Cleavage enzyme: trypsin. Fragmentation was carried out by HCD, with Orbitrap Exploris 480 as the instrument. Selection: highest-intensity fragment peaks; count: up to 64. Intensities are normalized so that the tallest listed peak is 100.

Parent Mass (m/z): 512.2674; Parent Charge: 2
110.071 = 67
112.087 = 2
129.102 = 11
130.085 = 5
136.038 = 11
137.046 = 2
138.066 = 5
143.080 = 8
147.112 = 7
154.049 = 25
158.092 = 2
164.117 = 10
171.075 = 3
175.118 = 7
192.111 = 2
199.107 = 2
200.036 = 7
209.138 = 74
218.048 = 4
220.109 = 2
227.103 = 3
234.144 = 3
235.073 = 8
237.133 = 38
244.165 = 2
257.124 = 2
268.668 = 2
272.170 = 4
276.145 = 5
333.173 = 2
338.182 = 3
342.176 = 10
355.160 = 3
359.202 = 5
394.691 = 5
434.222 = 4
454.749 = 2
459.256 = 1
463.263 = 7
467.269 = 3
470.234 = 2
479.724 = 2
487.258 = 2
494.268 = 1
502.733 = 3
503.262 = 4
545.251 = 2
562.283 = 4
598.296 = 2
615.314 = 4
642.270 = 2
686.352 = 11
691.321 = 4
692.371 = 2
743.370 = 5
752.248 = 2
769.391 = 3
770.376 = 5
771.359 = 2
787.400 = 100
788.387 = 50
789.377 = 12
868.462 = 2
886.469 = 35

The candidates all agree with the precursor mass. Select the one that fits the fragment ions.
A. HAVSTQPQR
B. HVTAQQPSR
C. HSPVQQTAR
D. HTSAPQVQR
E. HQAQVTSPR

B; HVTAQQPSR. Count the b and y ions that match: 2 for A, 10 for B, 2 for C, 2 for D and 5 for E.

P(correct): 0.99
Interpreted peaks:
| m/z | ion |
|---|---|
| 787.400 | y7 |
| 209.138 | a2 |
| 110.071 | imm(H) |
| 237.133 | b2 |
| 886.469 | y8 |
| 686.352 | y6 |
| 342.176 | y3-NH3 |
| 175.118 | y1 |
| 359.202 | y3 |
| 770.376 | y7-NH3 |
| 503.262 | precursor-H2O²⁺ |
| 615.314 | y5 |
| 769.391 | y7-H2O |
| 338.182 | b3 |
| 487.258 | y4 |
| 868.462 | y8-H2O |
| 257.124 | int. QQ |
| 333.173 | b6²⁺ |
| 470.234 | y4-NH3 |
| 112.087 | imm(R-NH3) |
| 598.296 | y5-NH3 |
| 158.092 | y1-NH3 |